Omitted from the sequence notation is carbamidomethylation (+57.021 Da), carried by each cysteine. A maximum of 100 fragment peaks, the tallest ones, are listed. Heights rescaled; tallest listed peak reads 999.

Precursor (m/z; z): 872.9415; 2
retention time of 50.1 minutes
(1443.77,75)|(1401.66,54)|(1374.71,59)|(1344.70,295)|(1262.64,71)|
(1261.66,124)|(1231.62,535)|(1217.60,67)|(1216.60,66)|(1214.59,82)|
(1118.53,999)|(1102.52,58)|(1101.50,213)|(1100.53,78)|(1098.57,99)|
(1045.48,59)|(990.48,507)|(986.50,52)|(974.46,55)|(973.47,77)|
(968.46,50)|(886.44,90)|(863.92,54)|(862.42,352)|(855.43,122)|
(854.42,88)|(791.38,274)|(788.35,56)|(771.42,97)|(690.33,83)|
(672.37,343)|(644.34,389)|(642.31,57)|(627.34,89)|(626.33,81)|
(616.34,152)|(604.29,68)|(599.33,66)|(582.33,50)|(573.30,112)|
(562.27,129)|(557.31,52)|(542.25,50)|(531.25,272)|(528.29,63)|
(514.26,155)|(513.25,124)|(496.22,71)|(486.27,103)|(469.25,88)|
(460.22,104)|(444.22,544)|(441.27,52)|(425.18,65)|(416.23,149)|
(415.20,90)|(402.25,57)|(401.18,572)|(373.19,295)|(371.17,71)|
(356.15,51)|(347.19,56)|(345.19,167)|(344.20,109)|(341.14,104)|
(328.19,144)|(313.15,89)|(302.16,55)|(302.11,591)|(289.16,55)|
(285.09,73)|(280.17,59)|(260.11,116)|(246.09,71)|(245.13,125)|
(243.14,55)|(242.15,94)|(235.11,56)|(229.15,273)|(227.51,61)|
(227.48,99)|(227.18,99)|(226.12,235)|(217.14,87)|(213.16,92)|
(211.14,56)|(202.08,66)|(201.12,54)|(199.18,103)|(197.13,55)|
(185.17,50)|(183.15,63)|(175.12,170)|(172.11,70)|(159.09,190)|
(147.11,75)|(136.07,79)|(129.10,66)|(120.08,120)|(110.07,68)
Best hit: WDVLIQQATQCLNR (very strong)
Modifications: only the fixed ones
Chemical formula: C75H121N23O23S
Theoretical neutral mass: 1743.8726 Da
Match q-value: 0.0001
Protein: Heteroous nuclear ribonucleoprotein U like 1 (HNRNPUL1, F6Q807)
Measured neutral mass: 1743.868 Da
Residues whose order the peaks leave open: W1-D2
Labelled peaks: 159.09 W immonium, 175.12 y1, 185.17 int. VL-CO, 213.16 int. VL, 242.15 int. IQ, 289.16 y2, 302.11 b2, 328.19 int. DVL, 373.19 a3, 401.18 b3, 402.25 y3, 441.27 int. DVLI, 486.27 a4, 514.26 b4, 562.27 y4, 690.33 y5, 791.38 y6, 862.42 y7, 990.48 y8, 1100.53 y9-H2O, 1101.50 y9-NH3, 1118.53 y9, 1214.59 y10-NH3, 1231.62 y10, 1344.70 y11, 1443.77 y12

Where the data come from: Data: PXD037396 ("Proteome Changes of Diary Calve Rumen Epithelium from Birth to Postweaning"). Biological source: Bos taurus. Cleaved with trypsin. Setup: Q Exactive HF, HCD.